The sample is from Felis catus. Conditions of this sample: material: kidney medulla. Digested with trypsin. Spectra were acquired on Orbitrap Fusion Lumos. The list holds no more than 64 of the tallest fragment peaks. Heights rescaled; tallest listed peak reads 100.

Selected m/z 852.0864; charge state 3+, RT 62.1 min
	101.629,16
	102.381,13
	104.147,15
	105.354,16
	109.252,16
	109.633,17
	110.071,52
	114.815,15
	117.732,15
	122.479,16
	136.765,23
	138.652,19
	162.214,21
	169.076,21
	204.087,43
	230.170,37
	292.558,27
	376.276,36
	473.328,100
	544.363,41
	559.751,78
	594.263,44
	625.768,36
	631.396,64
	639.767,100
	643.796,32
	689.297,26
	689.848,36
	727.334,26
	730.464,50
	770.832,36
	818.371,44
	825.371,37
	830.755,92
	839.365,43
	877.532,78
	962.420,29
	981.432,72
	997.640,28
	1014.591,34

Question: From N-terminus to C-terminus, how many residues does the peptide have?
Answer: 18 residues.

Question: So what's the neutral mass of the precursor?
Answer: Evaluating 3 × (m/z − 1.00728) gives 2553.237 Da.

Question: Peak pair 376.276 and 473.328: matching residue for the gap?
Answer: gap=97.052; residue=proline (P); residue mass=97.053

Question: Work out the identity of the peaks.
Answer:
110.07,imm(H)
230.17,whole tag
376.28,y1
473.33,y2
544.36,y3
559.75,b8²⁺
631.40,y4
639.77,b9²⁺
689.30,b10²⁺
730.46,y5
770.83,b11²⁺
818.37,b6
839.37,b12²⁺
877.53,y6
962.42,b14²⁺
981.43,b7
1014.59,y7

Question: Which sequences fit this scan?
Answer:
* [+229.1629]-AEDSGEYHC[+57.0215]VYHFVSAPK[+229.1629], probability 99%